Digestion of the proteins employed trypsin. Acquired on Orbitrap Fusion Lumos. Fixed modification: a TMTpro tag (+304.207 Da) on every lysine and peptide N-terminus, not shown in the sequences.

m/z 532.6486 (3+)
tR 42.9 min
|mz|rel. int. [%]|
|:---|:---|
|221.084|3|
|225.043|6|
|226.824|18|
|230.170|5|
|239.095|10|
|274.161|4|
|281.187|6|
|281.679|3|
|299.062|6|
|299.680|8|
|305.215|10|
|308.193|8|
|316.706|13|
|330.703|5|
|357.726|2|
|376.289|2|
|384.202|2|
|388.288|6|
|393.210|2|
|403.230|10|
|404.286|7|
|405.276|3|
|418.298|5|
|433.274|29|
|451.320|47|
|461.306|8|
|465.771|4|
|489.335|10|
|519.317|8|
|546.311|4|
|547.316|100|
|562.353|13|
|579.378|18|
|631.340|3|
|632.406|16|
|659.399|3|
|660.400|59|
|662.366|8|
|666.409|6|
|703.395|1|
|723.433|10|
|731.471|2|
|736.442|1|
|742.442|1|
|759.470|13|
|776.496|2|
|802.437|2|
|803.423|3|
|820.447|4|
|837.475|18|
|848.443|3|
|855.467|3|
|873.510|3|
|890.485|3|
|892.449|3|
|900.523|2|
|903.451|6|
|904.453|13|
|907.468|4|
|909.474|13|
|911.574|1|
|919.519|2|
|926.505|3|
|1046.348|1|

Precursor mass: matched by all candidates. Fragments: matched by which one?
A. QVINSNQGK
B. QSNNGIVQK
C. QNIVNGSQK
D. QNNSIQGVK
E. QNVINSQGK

C: QNIVNGSQK. Matches (b and y ions) = 4 for A, 3 for B, 10 for C, 3 for D and 7 for E.

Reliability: very high
Peak labels: y1 at 451.320; y2 at 579.378; y3 at 666.409; y4 at 723.433; y5 at 837.475; b1 at 433.274; b2 at 547.316; b3 at 660.400; b4 at 759.470; b5 at 873.510; y2-NH3 at 562.353; y2-NH3 2+ at 281.679; y5-NH3 at 820.447; y6-NH3 at 919.519; b4-NH3 at 742.442; a1 at 405.276; a2 at 519.317; a3 at 632.406; a4 at 731.471; cleaved tag at 305.215